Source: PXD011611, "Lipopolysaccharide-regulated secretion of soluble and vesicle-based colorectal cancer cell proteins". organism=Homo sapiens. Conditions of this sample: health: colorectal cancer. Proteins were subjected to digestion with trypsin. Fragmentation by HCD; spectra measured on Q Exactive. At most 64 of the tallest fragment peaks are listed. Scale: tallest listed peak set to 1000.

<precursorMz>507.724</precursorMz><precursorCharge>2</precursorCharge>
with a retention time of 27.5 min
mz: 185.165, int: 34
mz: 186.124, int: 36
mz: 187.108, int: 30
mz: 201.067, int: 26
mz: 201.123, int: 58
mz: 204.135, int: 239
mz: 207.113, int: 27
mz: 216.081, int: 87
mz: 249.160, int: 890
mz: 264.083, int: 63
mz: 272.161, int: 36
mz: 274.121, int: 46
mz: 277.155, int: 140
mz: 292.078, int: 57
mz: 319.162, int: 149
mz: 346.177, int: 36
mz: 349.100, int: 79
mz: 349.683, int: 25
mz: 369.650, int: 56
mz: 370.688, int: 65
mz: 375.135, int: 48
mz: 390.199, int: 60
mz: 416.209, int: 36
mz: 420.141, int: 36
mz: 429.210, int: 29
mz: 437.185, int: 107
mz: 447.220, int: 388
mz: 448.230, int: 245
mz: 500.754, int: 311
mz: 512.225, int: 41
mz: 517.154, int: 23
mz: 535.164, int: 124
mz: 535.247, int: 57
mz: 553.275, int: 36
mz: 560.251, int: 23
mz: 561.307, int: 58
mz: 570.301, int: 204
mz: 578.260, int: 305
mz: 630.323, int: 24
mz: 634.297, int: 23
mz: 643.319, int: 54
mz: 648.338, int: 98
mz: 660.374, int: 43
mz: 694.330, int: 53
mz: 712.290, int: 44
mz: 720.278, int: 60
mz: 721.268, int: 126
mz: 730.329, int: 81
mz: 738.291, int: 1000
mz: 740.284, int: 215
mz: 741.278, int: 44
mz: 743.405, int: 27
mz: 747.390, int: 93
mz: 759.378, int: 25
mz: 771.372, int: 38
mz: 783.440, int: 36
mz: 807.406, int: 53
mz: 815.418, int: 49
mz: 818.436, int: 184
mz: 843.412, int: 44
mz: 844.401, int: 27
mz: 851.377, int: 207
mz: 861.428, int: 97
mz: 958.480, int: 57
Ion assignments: y2 +GK at 204.14; y3 +D at 319.16; y4 +A at 390.20; y5 +G at 447.22; y6 +M at 578.26; y7 +C[Carbamidomethyl] at 738.29; y7^2+ at 369.65; y8 +L at 851.38; b2 +YL at 277.16; b3 +C[Carbamidomethyl] at 437.19; y2-H2O at 186.12; y2-NH3 at 187.11; y5-H2O at 429.21; y6-H2O at 560.25; y7-H2O at 720.28; y7-NH3 at 721.27; a2 at 249.16; int. C[Carbamidomethyl]M-CO at 264.08; int. LC[Carbamidomethyl] at 274.12; int. C[Carbamidomethyl]M at 292.08; int. C[Carbamidomethyl]MG at 349.10; int. MGAD at 375.14
Ranking:
1. YLC[Carbamidomethyl]MGADGK | firm
Mods: carbamidomethylation on C3
Calculated monoisotopic mass: 1013.4310 Da
Matched intensity: 58%
Backbone bonds with an ion: 7 of 8
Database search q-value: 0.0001
From protein: Fibroblast growth factor 19 (FGF19, O95750)
Location: 100-108
Organism: Homo sapiens
Observed mass: 1013.433 Da
Residues whose order the peaks leave open: G8-K9